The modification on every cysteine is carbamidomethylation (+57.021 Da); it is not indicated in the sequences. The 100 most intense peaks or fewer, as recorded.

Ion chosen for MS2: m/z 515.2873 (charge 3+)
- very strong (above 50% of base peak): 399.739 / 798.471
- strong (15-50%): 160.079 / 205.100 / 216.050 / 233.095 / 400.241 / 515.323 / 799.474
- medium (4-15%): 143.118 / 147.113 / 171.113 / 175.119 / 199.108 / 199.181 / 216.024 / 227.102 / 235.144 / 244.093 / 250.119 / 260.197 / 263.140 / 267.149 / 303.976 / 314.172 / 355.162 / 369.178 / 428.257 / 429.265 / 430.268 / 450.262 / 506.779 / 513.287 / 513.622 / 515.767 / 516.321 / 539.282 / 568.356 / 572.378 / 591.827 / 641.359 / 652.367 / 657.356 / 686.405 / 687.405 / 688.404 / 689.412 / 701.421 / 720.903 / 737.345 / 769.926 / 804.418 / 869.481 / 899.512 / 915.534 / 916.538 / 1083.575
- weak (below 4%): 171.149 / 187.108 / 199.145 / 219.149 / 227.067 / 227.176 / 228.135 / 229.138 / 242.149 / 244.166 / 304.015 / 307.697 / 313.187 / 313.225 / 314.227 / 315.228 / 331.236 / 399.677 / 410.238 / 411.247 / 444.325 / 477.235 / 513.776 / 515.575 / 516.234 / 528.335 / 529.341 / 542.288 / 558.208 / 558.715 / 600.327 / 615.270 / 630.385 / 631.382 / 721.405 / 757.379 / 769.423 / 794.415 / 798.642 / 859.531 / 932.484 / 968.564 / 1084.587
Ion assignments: y1 +K 147.11; y2 +P 244.17; y5 +PRA 568.36; y8 +ATE 869.48; y9 +V 968.56; y10 +D 1083.58; y10^2 542.29; y11^2 +V 591.83; y12^2 +V 641.36; b2 +VY 263.14; b6-18 657.36; a2 235.14; y10 M+1 1084.59
Matches:
#1 VYVVDVATEPRAPK (90%)
Modified residues: none; Bonds covered: 8 of 13; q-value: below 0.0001; Protein match: Methanethiol oxidase (SELENBP1, Q2KJ32); Residues: 104-117; Neutral mass: 1542.840 Da

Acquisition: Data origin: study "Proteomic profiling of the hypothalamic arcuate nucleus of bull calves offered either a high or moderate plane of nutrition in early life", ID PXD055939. Origin (species): Bos taurus. Conditions of this sample: material: hypothalamic arcuate nucleus. Proteins were subjected to digestion with trypsin. Tandem mass spectra were obtained on Q Exactive HF by means of HCD fragmentation.